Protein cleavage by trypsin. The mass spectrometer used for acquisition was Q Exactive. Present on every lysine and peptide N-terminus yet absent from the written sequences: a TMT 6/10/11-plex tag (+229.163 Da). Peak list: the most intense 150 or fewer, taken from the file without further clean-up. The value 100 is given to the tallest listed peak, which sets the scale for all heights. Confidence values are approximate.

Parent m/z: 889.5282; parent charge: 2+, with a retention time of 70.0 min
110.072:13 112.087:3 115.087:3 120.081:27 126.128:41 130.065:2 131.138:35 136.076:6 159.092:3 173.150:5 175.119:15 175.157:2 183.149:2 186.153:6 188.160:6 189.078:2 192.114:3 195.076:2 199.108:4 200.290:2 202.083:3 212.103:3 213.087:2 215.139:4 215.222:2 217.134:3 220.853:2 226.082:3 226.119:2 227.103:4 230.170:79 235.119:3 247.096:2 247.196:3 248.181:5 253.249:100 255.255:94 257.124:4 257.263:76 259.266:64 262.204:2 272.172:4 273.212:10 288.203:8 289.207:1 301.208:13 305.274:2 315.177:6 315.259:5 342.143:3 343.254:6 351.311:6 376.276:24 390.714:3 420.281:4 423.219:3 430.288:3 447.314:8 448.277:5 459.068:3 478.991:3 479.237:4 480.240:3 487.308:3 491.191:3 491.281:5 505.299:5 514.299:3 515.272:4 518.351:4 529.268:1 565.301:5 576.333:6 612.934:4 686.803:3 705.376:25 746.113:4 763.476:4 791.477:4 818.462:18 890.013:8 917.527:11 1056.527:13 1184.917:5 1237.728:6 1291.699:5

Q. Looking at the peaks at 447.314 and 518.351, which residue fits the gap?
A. Delta = 71.037; match: alanine (A) (residue mass 71.037).

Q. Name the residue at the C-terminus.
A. K, lysine.

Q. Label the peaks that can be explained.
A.
120.081: Imm-F
126.128: tag reporter
131.138: tag reporter
230.170: tag ion
273.212: a1
301.208: b1
376.276: y1
420.281: a2
430.288: y2-NH3
447.314: y2
448.277: b2
505.299: b3
518.351: y3
576.333: b4
705.376: b5
818.462: b6
917.527: b7

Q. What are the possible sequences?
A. AFGAELVLTEAAK
Certainty: almost certain, 99%
Could also be: nothing close

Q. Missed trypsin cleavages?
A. None present.

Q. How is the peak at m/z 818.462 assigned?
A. The ion observed at m/z 818.462 is b6. It represents the first 6 residues (AFGAEL), charge 1+.

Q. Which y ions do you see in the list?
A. y1, y2 and y3.